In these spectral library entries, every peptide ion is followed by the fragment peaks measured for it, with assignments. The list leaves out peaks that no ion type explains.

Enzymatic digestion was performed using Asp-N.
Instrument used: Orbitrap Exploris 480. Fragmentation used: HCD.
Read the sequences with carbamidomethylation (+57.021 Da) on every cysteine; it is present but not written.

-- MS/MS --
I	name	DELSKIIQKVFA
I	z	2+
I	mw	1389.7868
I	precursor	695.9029
Peak         m/z (Th)     INTENSITY    label
1            120.081      64           imm(F)
2            201.124      19           int. LS
3            217.082      40           a(2)
4            237.124      53           y(2)
5            245.077      100          b(2)
6            358.161      26           b(3)
7            442.304      21           int. LSKI
8            568.838      28           b(10)-18^2
9            577.844      65           b(10)^2
10           686.374      43           b(6)
11           705.433      23           y(6)
12           799.455      44           b(7)
13           927.518      47           b(8)
Probability: 0.99

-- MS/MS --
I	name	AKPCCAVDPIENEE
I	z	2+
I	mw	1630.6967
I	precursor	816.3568
Peak         m/z (Th)     INTENSITY    label
1            130.050      5            y(1)-18
2            148.061      11           y(1)
3            200.139      21           b(2)
4            259.093      49           y(2)-18
5            277.103      11           y(2)
6            326.171      7            int. DPI
7            340.187      16           int. PIE
8            373.136      15           y(3)-18
9            374.117      10           y(3)-17
10           391.146      12           y(3)
11           418.121      17           int. PCC
12           446.171      7            int. CAVD
13           451.697      7            b(8)^2
14           454.231      9            int. PIEN
15           455.213      9            int. DPIE
16           489.159      29           int. PCCA
17           500.223      9            b(9)^2
18           520.191      6            y(4)
19           583.272      11           int. PIENE
20           588.228      40           int. PCCAV
21           617.255      5            b(5)
22           688.289      7            b(6)
23           703.255      90           int. PCCAVD
24           713.299      11           y(6)-17
25           730.327      17           y(6)
26           787.360      23           b(7)
27           884.376      13           b(8)-18
28           902.387      100          b(8)
29           999.442      8            b(9)
30           1084.527     6            a(10)
31           1112.525     40           b(10)
32           1241.565     26           b(11)
33           1355.614     7            b(12)
Probability: 0.99

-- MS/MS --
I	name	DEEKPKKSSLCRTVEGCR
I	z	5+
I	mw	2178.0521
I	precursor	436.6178
Peak         m/z (Th)     INTENSITY    label
1            133.043      9            imm(C(cam))
2            158.093      7            y(1)-17
3            175.119      26           y(1)
4            196.589      10           y(3)^2
5            217.082      66           a(2)
6            226.155      28           int. KP
7            245.077      23           b(2)
8            335.150      25           y(2)
9            354.251      11           int. KPK
10           392.171      100          y(3)
11           439.218      11           y(7)^2
12           486.916      9            b(12)^3
13           503.205      28           y(4)-18
14           510.229      28           y(8)-18^2
15           519.233      81           y(8)^2
16           520.602      13           b(13)^3
17           521.215      39           y(4)
18           559.956      64           y(14)^3
19           575.777      24           y(9)^2
20           602.655      8            y(15)^3
21           610.287      10           y(10)-18^2
22           619.294      26           y(10)^2
23           653.803      19           y(11)-18^2
24           662.809      56           y(11)^2
25           726.858      39           y(12)^2
26           790.908      7            y(13)^2
Probability: 0.99

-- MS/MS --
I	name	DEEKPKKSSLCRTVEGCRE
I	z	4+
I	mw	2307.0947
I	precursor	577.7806
Peak         m/z (Th)     INTENSITY    label
1            217.082      48           a(2)
2            226.155      26           int. KP
3            245.077      26           b(2)
4            354.251      9            int. KPK
5            374.120      3            b(3)
6            428.233      12           b(7)^2
7            482.344      3            int. KPKK
8            516.762      3            y(17)^4
9            517.014      5            y(17)^4 13C
10           521.213      9            y(4)
11           527.921      6            y(13)^3
12           528.254      7            y(13)^3 13C
13           570.619      5            y(14)^3
14           573.278      16           parent-18^4
15           573.527      21           parent-17^4
16           573.776      18           parent-17^4 13C
17           583.756      12           y(9)^2
18           602.970      48           y(15)^3
19           640.294      13           y(10)^2
20           645.669      28           y(16)^3
21           650.257      9            y(5)
22           683.814      35           y(11)^2
23           688.683      24           y(17)^3
24           718.326      9            y(12)-18^2
25           727.330      100          y(12)^2
26           731.695      5            y(18)^3
27           749.326      3            y(6)
28           791.378      30           y(13)^2
29           850.373      3            y(7)
30           855.430      10           y(14)^2
31           895.441      4            y(15)-17^2
32           903.952      35           y(15)^2
Probability: 0.99